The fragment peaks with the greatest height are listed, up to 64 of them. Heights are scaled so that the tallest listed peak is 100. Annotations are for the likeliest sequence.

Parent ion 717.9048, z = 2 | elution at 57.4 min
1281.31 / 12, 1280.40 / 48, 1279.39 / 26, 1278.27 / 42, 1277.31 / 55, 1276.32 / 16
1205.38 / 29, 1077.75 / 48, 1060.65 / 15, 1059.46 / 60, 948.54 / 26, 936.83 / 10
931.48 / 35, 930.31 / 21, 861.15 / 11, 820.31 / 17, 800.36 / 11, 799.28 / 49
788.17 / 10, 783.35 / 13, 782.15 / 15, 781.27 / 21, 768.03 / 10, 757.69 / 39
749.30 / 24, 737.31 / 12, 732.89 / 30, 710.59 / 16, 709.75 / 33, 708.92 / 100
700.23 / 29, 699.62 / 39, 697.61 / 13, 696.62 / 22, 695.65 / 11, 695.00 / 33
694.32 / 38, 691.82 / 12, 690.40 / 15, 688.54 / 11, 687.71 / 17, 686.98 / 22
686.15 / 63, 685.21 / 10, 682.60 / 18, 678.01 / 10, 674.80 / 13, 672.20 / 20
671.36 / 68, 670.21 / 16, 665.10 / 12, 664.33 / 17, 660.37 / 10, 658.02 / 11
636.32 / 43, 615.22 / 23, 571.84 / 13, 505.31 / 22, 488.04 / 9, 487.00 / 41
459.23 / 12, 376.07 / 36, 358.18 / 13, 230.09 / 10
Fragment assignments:
m/z 376.07: y1 +K[+229.1629]
m/z 505.31: y2 +E
m/z 636.32: y3 +M
m/z 749.30: y4 +L
m/z 820.31: y5 +A
m/z 948.54: y6 +Q
m/z 1077.75: y7 +E
m/z 487.00: b2 +[+229.1629]-QE
m/z 615.22: b3 +Q
m/z 686.15: b4 +A
m/z 799.28: b5 +L
m/z 930.31: b6 +M
m/z 1059.46: b7 +E
m/z 781.27: b5-H2O
m/z 459.23: a2
m/z 358.18: b1 or y1-H2O
m/z 708.92: p-H2O^2+
m/z 488.04: b2 isotope
m/z 686.98: b4 isotope
m/z 800.36: b5 isotope
m/z 1060.65: b7 isotope
Best hit: [+229.1629]-QEQALMEK[+229.1629] (confident, 99%)
Modifications: a TMT 6/10/11-plex tag on the N-terminus and a TMT 6/10/11-plex tag on K8
Molecular formula: C56[13C]8H109N13[15N]2O19S
Theoretical neutral mass: 1433.7954 Da
Matched intensity: 42%
Measured neutral mass: 1433.795 Da
Order not fixed by the main ion series: none

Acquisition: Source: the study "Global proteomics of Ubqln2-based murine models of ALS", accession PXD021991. The study covers Homo sapiens and Mus musculus. Conditions of this sample: material: hippocampus; tmt channels: Ubqln2 knockout and wild type littermates mixed; method: TMT10-plex SPS-MS3, Orbitrap Fusion; fraction: 12. The protease here was trypsin. Fragmentation type: CID. Fragments were measured at unit resolution, so match them within 0.5 m/z.